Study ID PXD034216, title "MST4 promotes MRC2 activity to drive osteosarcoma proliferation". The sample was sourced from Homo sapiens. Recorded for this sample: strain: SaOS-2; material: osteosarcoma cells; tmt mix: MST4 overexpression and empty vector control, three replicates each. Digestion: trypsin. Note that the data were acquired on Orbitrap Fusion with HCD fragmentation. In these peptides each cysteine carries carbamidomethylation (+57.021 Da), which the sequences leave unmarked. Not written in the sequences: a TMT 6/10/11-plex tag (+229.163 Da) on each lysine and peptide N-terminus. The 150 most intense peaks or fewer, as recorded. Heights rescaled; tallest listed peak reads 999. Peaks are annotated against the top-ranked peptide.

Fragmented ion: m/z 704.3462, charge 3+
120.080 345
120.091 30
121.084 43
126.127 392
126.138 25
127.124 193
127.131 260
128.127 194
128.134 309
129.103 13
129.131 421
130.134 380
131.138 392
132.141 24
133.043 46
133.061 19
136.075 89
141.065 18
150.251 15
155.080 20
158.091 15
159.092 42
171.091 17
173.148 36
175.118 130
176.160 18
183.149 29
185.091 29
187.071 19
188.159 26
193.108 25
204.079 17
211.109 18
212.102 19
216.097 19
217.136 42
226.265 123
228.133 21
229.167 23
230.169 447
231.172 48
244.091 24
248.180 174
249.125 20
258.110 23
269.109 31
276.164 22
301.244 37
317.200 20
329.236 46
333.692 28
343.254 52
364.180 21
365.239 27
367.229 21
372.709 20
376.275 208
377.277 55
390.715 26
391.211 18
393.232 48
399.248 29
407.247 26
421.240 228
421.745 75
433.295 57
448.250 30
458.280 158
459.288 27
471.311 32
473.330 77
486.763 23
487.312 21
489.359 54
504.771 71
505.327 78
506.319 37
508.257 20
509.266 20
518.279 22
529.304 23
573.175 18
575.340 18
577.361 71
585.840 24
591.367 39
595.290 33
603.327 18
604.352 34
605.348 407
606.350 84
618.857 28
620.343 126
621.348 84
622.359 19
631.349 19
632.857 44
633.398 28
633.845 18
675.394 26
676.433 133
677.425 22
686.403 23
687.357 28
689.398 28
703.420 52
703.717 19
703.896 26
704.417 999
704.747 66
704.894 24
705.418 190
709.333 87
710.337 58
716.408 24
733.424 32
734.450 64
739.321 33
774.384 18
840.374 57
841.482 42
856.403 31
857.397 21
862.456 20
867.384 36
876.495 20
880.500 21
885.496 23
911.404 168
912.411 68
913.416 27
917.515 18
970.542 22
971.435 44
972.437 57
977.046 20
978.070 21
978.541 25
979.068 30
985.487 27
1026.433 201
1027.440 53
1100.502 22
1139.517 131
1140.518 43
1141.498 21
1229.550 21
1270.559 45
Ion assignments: 175.12 (y1 +R), 276.16 (y2 +T), 448.25 (y4 +AT), 739.32 (y6 +MC), 840.37 (y7 +T), 911.40 (y8 +A), 1026.43 (y9 +N[Deamidated]), 1139.52 (y10 +L), 1270.56 (y11 +M), 329.24 (b1 +V), 458.28 (b2 +E), 605.35 (b3 +F), 841.48 (b5 +VH), 421.24 (b5(2+)), 486.76 (b6(2+) +M), 158.09 (y1-17), 686.40 (b4-18), 301.24 (a1), 120.08 (imm. F), 133.04 (imm. C(cam)), 230.17 (tag ion), 126.13 (reporter), 127.12 (reporter), 127.13 (reporter), 128.13 (reporter), 128.13 (reporter), 129.13 (reporter), 130.13 (reporter), 131.14 (reporter), 121.08 (imm. F M+1), 132.14 (reporter M+1), 231.17 (tag ion M+1), 421.75 (b5(2+) M+1), 606.35 (b3 M+1), 912.41 (y8 M+1), 913.42 (y8 M+2), 1027.44 (y9 M+1), 1140.52 (y10 M+1)
Shortlist:
1. VEFVHMLN[Deamidated]ATMCATTR	0.99
Modifications: deamidation on N8; Chemical formula: C87[13C]4H148N23[15N]O27S3; Theoretical neutral mass: 2110.0212 Da; Explained intensity: 52%; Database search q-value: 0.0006; From protein: Serine--tRNA ligase, cytoplasmic (SARS1, P49591); Protein positions: 420-435; Neutral mass: 2110.017 Da